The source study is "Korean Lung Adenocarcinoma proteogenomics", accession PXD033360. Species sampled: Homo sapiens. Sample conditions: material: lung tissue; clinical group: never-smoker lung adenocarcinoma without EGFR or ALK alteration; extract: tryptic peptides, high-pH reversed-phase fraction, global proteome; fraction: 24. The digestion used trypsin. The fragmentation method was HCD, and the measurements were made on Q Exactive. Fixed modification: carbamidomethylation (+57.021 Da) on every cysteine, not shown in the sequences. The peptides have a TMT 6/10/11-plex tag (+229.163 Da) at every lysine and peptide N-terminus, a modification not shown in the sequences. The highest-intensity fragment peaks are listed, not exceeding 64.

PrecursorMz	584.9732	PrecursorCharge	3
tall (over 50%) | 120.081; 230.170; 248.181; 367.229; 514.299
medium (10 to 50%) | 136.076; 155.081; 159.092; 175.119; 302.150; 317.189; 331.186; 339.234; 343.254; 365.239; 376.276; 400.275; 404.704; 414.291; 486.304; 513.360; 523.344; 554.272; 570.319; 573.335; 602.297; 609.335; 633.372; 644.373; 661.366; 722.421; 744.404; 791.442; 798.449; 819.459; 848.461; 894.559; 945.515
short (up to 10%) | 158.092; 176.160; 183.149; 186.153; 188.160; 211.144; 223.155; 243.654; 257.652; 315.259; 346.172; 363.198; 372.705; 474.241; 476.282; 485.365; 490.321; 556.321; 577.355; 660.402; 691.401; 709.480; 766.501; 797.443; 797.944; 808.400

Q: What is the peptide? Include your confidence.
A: HFFM[+15.9949]PGFAPLTSR - 99%

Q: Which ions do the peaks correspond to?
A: {"whole tag": 230.17, "Imm-F": 120.08, "b(2)": 514.30, "b(1)": 367.23, "y(9)": 945.52, "b(3)": 661.37, "y(5)": 573.34, "y(1)": 175.12, "b(4)++": 404.70, "y(7)": 791.44, "b(3)++": 331.19, "y(6)": 644.37, "y(8)": 848.46, "internal-PGF": 302.15, "a(1)": 339.23, "a(2)": 486.30, "internal-PG": 155.08, "b(4)-CH4SO": 744.40, "a(3)": 633.37, "internal-PL-CO": 183.15, "b(4)": 808.40, "internal-PL": 211.14, "y(1)-NH3": 158.09, "b(2)++": 257.65, "y(3)-NH3": 346.17, "y(4)": 476.28, "y(3)": 363.20}